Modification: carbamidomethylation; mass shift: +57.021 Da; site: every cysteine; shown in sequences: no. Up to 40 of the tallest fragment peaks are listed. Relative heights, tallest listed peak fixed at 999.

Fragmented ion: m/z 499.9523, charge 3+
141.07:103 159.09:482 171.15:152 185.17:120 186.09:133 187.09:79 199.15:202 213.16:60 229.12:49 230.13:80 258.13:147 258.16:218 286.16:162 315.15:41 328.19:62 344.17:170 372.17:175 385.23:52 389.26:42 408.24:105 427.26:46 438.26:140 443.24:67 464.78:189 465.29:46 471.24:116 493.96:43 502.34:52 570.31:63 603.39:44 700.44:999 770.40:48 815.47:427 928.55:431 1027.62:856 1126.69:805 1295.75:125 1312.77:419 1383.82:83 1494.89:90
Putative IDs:
#1 KEAAAVLGTTPSGAPK (confidence 45%)
#2 anything else (confidence 55%)
Measured neutral mass: 1496.835 Da
Peak labels: 315.15 [y3]; 372.17 [y4]; 815.47 [y9]; 408.24 [y9++]; 928.55 [y10]; 464.78 [y10++]; 1027.62 [y11]; 258.16 [b2]; 471.24 [b5]; 570.31 [b6]; 286.16 [b6++]; 1126.69 [b12]; 443.24 [a5]; 230.13 [a2 or y5++]; 493.96 [prec-H2O+++]

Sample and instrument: Species: Diplonema papillatum. Experimental condition: strain: ATCC 50162; material: cells; medium: ocean salt medium with 1% horse serum and 0.04% yeast extract; time: late exponential phase. Proteins were digested with trypsin. Instrument for these spectra: LTQ Orbitrap Elite. Fragment tolerance: 0.5 m/z.